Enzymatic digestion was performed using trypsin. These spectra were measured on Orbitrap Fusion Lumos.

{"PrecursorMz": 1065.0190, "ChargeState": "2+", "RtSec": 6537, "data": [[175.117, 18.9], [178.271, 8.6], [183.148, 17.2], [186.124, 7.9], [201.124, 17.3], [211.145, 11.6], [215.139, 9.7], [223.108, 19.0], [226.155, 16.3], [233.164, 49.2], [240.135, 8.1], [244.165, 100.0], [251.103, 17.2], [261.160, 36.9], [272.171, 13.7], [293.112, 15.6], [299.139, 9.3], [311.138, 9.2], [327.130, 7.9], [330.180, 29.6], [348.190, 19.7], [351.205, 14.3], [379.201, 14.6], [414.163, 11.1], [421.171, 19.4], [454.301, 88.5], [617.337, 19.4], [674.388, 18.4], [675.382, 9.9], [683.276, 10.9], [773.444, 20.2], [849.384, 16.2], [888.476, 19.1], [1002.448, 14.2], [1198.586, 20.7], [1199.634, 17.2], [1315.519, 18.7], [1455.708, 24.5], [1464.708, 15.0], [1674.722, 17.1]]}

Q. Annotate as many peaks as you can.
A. 244.165 = y2 | 454.301 = y4 | 674.388 = y6 | 773.444 = y7 | 888.476 = y8 | 1455.708 = y12 | 261.160 = b2 | 348.190 = b3 | 226.155 = y2-H2O | 330.180 = b3-H2O | 233.164 = a2 | 183.148 = int(PL-CO) | 201.124 = int(LS) | 211.145 = int(PL) | 223.108 = int(SY-CO) | 251.103 = int(SY) | 293.112 = int(YE) | 299.139 = int(YY-CO) | 311.138 = int(YF) | 327.130 = int(YY) | 414.163 = int(SYY) | 421.171 = int(YEQ)

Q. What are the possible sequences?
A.
- FLSYYEQYFDVGYPLPK (confidence 0.99)

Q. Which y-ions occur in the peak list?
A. y2, y4, y6, y7, y8 and y12.